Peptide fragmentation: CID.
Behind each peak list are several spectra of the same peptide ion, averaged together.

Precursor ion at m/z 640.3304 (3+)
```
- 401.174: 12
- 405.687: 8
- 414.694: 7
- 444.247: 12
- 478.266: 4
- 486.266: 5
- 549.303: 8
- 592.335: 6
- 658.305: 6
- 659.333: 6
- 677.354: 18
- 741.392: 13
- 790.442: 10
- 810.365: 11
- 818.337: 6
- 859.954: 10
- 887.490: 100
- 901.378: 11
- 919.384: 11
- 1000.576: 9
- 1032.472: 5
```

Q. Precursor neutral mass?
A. Neutral mass = 3 × (m/z − 1.00728) = 1917.969 Da.

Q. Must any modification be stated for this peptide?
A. Yes. Present: carbamidomethylation on C7.

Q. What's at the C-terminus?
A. Residue: lysine (K).

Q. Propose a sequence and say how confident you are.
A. VWDIGSC(+57.02)TLPLQASLMK
Assignment confidence: 99%

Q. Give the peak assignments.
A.
mz,ion
401.174,b3+
444.247,y8++
478.266,y4+
549.303,y5+
658.305,b6+
659.333,y6-H2O+
677.354,y6+
790.442,y7+
818.337,b7+
887.490,y8+
901.378,b8-H2O+
919.384,b8+
1000.576,y9+
1032.472,b9+

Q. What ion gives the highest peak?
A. The m/z 887.490 peak is y8+, meaning the last 8 residues (PLQASLMK), charge 1+.

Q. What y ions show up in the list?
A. y4, y5, y6, y7, y8 and y9.

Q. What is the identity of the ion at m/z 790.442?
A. The ion observed at m/z 790.442 is y7+. It represents the last 7 residues (LQASLMK), charge 1+.

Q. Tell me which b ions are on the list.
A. b3, b6, b7, b8 and b9.